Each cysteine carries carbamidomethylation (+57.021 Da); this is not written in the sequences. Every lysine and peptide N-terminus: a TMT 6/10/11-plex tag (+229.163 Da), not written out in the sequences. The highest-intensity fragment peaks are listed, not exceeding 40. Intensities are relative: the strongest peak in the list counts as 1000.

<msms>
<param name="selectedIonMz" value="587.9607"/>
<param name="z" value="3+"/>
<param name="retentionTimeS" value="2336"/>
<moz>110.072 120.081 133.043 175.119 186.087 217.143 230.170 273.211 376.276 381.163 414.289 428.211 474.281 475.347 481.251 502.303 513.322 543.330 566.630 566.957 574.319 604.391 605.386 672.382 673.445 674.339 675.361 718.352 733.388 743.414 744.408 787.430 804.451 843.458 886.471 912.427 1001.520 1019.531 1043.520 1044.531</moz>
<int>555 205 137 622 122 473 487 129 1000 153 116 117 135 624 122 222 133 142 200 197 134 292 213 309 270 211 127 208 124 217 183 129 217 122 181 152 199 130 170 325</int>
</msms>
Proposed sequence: M[+15.9949]LSLCGHEDWIR 90%
Elemental formula: C73[13C]4H121N20[15N]O22S2; Calculated mass: 1760.8541 Da; Precursor mass error: +3.5 ppm; Bonds covered: 5 of 11; Observed mass: 1760.860 Da; Order not fixed by the main ion series: M1-C5, E8-D9, W10-I11
Peak annotations: 110.072 imm H, 133.043 imm C(cam), 175.119 y1, 230.170 tag ion, 428.211 y6^2+, 474.281 y3, 513.322 b3-CH4SO, 566.630 precursor-CH4SO^3+, 672.382 b4-H2O, 718.352 y5, 843.458 b6-CH4SO, 912.427 y7, 1044.531 b7

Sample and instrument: Sample source (organism): Rattus norvegicus. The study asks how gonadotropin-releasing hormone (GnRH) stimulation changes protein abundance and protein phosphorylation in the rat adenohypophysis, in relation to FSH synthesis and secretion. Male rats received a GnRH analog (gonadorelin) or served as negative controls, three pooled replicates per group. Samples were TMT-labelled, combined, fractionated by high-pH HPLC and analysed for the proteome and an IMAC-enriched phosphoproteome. Recorded for this sample: material: adenohypophysis; multiplexed conditions: negative control and GnRH (gonadorelin) treated. The protein sample was treated with trypsin for digestion. Setup: Q Exactive HF, HCD.